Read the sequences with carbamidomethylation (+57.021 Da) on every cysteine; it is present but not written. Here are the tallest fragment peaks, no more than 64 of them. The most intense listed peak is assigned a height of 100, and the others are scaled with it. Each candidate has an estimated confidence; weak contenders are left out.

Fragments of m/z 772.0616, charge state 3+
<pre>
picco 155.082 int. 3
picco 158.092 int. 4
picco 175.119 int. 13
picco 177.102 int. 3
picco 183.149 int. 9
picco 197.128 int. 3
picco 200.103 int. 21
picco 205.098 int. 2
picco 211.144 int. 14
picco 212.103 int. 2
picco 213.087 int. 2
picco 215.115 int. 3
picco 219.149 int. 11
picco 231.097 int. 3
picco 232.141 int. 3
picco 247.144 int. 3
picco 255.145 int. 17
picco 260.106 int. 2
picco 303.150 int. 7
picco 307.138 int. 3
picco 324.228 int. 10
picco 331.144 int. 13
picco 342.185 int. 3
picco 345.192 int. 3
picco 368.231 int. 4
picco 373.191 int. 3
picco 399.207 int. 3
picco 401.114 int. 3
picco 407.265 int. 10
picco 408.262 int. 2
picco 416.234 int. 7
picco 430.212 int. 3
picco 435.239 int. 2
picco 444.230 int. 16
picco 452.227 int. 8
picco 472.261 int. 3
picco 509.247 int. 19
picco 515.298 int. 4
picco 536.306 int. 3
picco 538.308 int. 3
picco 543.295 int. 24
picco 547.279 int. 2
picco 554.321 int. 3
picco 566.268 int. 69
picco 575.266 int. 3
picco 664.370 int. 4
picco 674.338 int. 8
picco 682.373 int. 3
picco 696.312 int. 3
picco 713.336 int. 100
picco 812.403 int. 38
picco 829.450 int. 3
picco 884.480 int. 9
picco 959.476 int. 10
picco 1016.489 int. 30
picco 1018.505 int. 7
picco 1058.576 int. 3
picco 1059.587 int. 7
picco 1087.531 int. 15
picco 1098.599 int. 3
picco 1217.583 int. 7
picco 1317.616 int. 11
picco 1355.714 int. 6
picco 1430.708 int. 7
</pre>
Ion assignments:
y1 175.119
y2 232.141
y4 452.227
y5 509.247
y6 566.268
y7 713.336
y8 812.403
y9 959.476
y10 1016.489
y11 1087.531
y13 1317.616
y14 1430.708
b3 200.103
b4 331.144
b5 444.230
b6 543.295
b7 674.338
b9 884.480
b11 1098.599
b14 1355.714
y1-NH3 158.092
y2-NH3 215.115
y7-NH3 696.312
a4 303.150
a5 416.234
a6 515.298
int GF-CO 177.102
int PL-CO 183.149
int GF 205.098
int PL 211.144
int TE-H2O 213.087
int FV-CO 219.149
int TE 231.097
int FV 247.144
int AGM 260.106
int PLL 324.228
int MPL 342.185
int AGML 373.191
int PLLTE 554.321
First choice: AAGMLVMPLLTEAGFVFGGGYGR
Reliability: 0.99
Alternative assignments: nothing close
Molecular formula: C106H164N26O28S2
Theoretical neutral mass: 2313.1650 Da
Matched intensity: 83%
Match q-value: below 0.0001
From protein: Twin-arginine translocation pathway signal sequence domain protein, putative (SPO2077, Q5LRP8)
Residues: 64-86
Species: Ruegeria pomeroyi
Precursor neutral mass: 2313.163 Da
Residues the ladder does not order: A1-G3, P8-L9, G20-Y21

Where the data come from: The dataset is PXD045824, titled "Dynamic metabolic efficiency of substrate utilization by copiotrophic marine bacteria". The study covers Alteromonas macleodii and Ruegeria pomeroyi DSS-3. Recorded for this sample: strain: DSS-3; material: cells; medium: acetate. The sample was digested using trypsin. Instrument | Orbitrap Fusion.